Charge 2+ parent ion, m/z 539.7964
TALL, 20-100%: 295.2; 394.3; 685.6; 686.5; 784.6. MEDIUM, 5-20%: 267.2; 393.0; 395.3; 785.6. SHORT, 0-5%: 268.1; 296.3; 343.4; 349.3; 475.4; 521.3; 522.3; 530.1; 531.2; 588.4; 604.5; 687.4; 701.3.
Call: FFVPLWNR
P(correct): 0.99
Elemental formula: C55H75N13O10 | Observed mass: 1077.578 Da | Order not shown by the fragments: P4-L5, W6-R8
Matched peaks: a(2) (267.2), b(2) (295.2), y(5)++ (343.4), y(6)++ (393.0), b(3) (394.3), b(3) M+1 (395.3), y(3) (475.4), b(5) (604.5), y(5) (685.6), y(5) M+1 (686.5), y(6) (784.6), y(6) M+1 (785.6)

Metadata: Material from Selaginella moellendorffii was analysed. Experimental condition: run type: fraction series; material: green tissue; extract: native protein extract, size exclusion chromatography; fraction: SEC fraction 23. For digestion, trypsin was used. Acquisition was done on Orbitrap Fusion Lumos. The fragment scans are low resolution (about ±0.5 m/z).